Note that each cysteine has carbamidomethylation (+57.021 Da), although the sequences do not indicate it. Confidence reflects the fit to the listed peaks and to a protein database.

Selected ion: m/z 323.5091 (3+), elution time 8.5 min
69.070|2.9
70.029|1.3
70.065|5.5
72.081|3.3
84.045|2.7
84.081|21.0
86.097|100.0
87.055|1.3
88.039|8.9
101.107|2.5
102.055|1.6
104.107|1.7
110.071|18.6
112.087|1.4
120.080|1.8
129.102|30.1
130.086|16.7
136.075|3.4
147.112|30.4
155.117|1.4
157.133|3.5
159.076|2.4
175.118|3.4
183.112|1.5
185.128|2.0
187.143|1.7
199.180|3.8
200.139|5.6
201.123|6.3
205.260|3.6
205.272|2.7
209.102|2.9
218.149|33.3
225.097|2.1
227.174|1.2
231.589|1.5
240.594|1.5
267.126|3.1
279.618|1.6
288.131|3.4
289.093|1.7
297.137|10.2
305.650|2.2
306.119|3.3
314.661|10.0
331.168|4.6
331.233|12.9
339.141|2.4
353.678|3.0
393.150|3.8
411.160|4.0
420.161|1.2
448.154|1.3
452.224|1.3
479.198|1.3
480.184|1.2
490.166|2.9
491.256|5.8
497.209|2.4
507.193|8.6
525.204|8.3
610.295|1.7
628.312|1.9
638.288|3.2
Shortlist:
- DAHSNLLAK: 0.99
PTMs: none
Matched intensity: 78%
Bonds covered: 5 of 8
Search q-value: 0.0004
Protein's organism: Mus musculus
Measured neutral mass: 967.505 Da
Peak labels:
69.070|2.9 "n/a"
70.029|1.3 "n/a"
70.065|5.5 "n/a"
72.081|3.3 "n/a"
84.045|2.7 "n/a"
84.081|21.0 "K-NH3 immonium"
86.097|100.0 "L/I immonium"
87.055|1.3 "N immonium"
88.039|8.9 "a1"
101.107|2.5 "K immonium"
102.055|1.6 "n/a"
104.107|1.7 "n/a"
110.071|18.6 "H immonium"
112.087|1.4 "n/a"
120.080|1.8 "n/a"
129.102|30.1 "y1-H2O"
130.086|16.7 "y1-NH3"
136.075|3.4 "n/a"
147.112|30.4 "y1"
155.117|1.4 "n/a"
157.133|3.5 "int. LA-CO"
159.076|2.4 "a2"
175.118|3.4 "n/a"
183.112|1.5 "n/a"
185.128|2.0 "int. LA"
187.143|1.7 "n/a"
199.180|3.8 "int. LL-CO"
200.139|5.6 "y2-H2O"
201.123|6.3 "y2-NH3"
205.260|3.6 "n/a"
205.272|2.7 "n/a"
209.102|2.9 "int. AH"
218.149|33.3 "y2"
225.097|2.1 "int. HS"
227.174|1.2 "int. LL"
231.589|1.5 "n/a"
240.594|1.5 "n/a"
267.126|3.1 "n/a"
279.618|1.6 "n/a"
288.131|3.4 "n/a"
289.093|1.7 "n/a"
297.137|10.2 "n/a"
305.650|2.2 "n/a"
306.119|3.3 "b3-H2O"
314.661|10.0 "n/a"
331.168|4.6 "n/a"
331.233|12.9 "y3"
339.141|2.4 "int. HSN"
353.678|3.0 "n/a"
393.150|3.8 "b4-H2O"
411.160|4.0 "b4"
420.161|1.2 "n/a"
448.154|1.3 "n/a"
452.224|1.3 "int. HSNL"
479.198|1.3 "n/a"
480.184|1.2 "n/a"
490.166|2.9 "n/a"
491.256|5.8 "n/a"
497.209|2.4 "a5"
507.193|8.6 "b5-H2O"
525.204|8.3 "b5"
610.295|1.7 "a6"
628.312|1.9 "n/a"
638.288|3.2 "b6"

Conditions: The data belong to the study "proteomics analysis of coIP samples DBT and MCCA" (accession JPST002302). Sample from Mus musculus. Recorded for this sample: genotype: wild type; treatment: anti-MCCA antibody pull-down. The proteins were cleaved with trypsin. Instrument: Q Exactive (fragmentation by HCD).